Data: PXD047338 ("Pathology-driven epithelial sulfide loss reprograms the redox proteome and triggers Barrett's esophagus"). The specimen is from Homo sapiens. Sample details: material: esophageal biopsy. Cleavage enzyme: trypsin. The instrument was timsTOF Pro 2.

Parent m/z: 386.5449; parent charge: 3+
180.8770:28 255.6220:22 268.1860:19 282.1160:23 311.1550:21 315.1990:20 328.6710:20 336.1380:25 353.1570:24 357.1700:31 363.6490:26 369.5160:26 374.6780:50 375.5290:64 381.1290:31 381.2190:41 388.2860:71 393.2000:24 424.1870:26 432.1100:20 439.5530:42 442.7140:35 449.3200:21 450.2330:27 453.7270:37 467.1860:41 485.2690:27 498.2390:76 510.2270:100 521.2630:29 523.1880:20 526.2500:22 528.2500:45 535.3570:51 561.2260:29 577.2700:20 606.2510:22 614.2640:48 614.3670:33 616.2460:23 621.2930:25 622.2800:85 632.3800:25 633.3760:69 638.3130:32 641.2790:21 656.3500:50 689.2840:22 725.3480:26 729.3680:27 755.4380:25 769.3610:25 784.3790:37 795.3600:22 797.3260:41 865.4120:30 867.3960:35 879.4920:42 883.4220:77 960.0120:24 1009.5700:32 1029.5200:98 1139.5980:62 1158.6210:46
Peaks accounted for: 388.29 (y3 +LKK); 535.36 (y4 +F); 268.19 (y4 2+); 1029.52 (y8); 883.42 (b7); 632.38 (y5-NH3); 606.25 (b5-NH3); 865.41 (b7-H2O)
Interpretation: KDLQNFLKK + an aluminium ion in place of three protons (+23.958 Da) (site open), favoured
Precursor neutral mass: 1156.613 Da